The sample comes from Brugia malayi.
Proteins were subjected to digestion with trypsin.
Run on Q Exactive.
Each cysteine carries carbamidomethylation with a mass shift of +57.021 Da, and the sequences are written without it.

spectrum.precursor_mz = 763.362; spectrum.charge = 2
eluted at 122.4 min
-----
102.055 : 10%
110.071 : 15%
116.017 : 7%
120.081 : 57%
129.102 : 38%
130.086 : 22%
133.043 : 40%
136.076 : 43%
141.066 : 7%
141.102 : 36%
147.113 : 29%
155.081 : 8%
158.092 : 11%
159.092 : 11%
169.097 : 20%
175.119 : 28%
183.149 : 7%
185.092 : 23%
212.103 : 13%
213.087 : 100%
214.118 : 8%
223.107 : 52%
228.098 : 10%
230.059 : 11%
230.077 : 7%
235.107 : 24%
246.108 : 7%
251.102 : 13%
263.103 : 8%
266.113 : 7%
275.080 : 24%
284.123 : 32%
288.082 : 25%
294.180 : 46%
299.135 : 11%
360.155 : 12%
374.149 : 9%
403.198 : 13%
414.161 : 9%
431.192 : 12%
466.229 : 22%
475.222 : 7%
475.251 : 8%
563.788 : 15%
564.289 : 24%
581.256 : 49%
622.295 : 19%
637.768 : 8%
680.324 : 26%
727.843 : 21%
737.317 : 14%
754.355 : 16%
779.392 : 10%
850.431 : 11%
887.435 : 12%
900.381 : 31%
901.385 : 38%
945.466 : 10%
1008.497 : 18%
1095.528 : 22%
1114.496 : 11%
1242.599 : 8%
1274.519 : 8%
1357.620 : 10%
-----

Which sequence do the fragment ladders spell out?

The 2+ precursor ion, m/z 763.362, has neutral mass 1524.709 Da.

Stepping through the y ions from the C-terminus, beginning from water plus a proton (19.018):
y1 147.113: +128.095 = K
y2 294.180: +147.067 = F
y4 466.229: +172.049 = a gap that may be D + G (this step gives no order)
y5 581.256: +115.027 = a gap consistent with D
y6 680.324: +99.068 = V
y7 779.392: +99.068 = V
y8 850.431: +71.039 = A
y10 1008.497: +158.066 = a gap that may be A + S, or G + T (this step gives no order)
y11 1095.528: +87.031 = S
y12 1242.599: +147.071 = F
y13 1357.620: +115.021 = D
Taking the last y ion from MH+ leaves 168.10 = a gap that may be A + P (this step gives no order)

b series, read from the N-terminus, starting from a proton (1.007):
b2 169.097: +168.090 = a gap that may be A + P (this step gives no order)
b3 284.123: +115.026 = D
b4 431.192: +147.069 = F
b(n) 945.466: +514.274 = a gap, left open

That gives (168.090 Da)DFS(158.066 Da)AVV(115.027 Da)(172.049 Da)FK; these steps do not settle the rest.

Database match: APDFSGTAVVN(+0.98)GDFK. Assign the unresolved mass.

168.090 = AP (calculated 168.090)
158.066 = GT (calculated 158.069)
115.027 = N(+0.98) (calculated 115.027)
172.049 = GD (calculated 172.048)
Calculated mass 1524.710 Da; observed 1524.709 Da.

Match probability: 0.99
Fragment ions: imm(F) (120.081), y1-H2O (129.102), y1-NH3 (130.086), a2 (141.102), y1 (147.113), b2 (169.097), int. SGT-H2O (228.098), int. SGT (246.108), b3-H2O (266.113), b3 (284.123), int. N(+0.98)GD (288.082), y2 (294.180), int. PDF (360.155), a4 (403.198), b4 (431.192), y4 (466.229), y5 (581.256), y6 (680.324), y14 2+ (727.843), precursor-H2O 2+ (754.355), y7 (779.392), y8 (850.431), b10 (945.466), y10 (1008.497), y11 (1095.528), y12 (1242.599), y13 (1357.620)